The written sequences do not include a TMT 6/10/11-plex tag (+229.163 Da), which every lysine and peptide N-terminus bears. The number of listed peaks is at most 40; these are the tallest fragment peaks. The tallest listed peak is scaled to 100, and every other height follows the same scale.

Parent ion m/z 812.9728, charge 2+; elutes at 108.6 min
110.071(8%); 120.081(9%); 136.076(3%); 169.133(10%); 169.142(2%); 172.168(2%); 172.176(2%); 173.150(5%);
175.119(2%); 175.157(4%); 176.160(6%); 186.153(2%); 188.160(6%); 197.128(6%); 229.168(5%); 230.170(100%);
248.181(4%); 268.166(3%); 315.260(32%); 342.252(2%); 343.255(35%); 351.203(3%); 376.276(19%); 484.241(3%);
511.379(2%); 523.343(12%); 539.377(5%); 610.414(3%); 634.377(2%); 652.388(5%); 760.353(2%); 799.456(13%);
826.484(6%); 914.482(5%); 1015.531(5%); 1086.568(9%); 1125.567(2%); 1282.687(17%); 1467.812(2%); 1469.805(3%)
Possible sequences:
1. LPVATDFEFK	99%
Modified residues: only the fixed ones; Bond coverage: 8 of 9; Protein's organism: Homo sapiens; Residues the ladder does not order: P2-V3
Ions assigned: 376.276 = y1 +K, 523.343 = y2 +F, 652.388 = y3 +E, 799.456 = y4 +F, 914.482 = y5 +D, 1015.531 = y6 +T, 1086.568 = y7 +A, 1282.687 = y9 +PV, 343.255 = b1 +L, 539.377 = b3 +PV, 610.414 = b4 +A, 826.484 = b6 +TD, 634.377 = y3-H2O, 315.260 = a1, 511.379 = a3, 169.133 = internal-PV-CO, 197.128 = internal-PV, 268.166 = internal-PVA, 484.241 = internal-PVATD, 120.081 = F immonium, 230.170 = whole tag

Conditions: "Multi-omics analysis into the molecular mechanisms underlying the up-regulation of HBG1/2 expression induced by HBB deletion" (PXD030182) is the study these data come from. The origin of the sample is Homo sapiens. The sample: strain: HUDEP2; material: cells; mixed conditions: wild type and HBB knockout. The enzyme used for digestion was trypsin. Measured on LTQ Orbitrap (HCD).